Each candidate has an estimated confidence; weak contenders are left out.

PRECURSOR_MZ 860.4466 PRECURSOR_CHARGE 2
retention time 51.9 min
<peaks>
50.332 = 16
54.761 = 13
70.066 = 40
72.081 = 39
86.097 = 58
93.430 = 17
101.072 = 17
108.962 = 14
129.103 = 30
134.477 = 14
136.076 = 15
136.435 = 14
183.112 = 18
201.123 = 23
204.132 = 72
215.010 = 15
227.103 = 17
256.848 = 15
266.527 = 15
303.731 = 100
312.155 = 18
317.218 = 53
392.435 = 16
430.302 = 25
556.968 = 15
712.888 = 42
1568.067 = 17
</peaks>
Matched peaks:
ion	m/z
y2 +GK	204.132
y3 +L	317.218
y4 +I	430.302
b2 +LS	201.123
y1-H2O	129.103
b2-H2O	183.112
b3-H2O	312.155
imm. V	72.081
imm. L/I	86.097
imm. Q	101.072
imm. Y	136.076
Candidate sequences:
1. LSEADQQQYQVILGK, probable
PTMs: none; Molecular formula: C75H122N20O26; Calculated monoisotopic mass: 1718.8839 Da; Explained intensity: 49%; Cleavages seen: 4 of 14; Protein match: Deoxyribodipyrimidine photo-lyase (FTRO_0060590, A0A3F3HH02); Location: 434-448; Neutral mass: 1718.879 Da; Residues the ladder does not order: L1-S2, E3-V11, G14-K15

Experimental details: In terms of species, the sample is from Fructobacillus tropaeoli. Experimental condition: strain: CRL 2034; material: cell-free extract; medium: MRSf; time: 24 h growth; extract: size-exclusion chromatography selenium peak fraction, trypsin digest. Digestion: trypsin. Fragmentation was carried out by HCD, with Q Exactive HF as the instrument.